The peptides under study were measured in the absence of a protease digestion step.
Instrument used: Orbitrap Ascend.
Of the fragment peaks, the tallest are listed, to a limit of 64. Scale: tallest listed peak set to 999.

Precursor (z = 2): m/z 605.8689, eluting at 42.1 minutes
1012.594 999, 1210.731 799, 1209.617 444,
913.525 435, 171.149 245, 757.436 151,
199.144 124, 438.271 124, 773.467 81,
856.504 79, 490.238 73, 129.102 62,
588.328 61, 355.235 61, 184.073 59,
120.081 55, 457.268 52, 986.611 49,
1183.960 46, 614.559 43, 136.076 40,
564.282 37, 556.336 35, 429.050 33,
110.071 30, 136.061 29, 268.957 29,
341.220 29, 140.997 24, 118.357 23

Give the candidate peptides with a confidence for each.
VVVGVYRPPPK (0.99)

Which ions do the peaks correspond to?
y1-H2O 129.10; Y immonium 136.08; a2 171.15; b2 199.14; y3 341.22; b4 355.24; y4 438.27; y8^2 457.27; y10^2 556.34; y6 757.44; b7 773.47; y7 856.50; y8 913.53; y9 1012.59; precursor 1210.73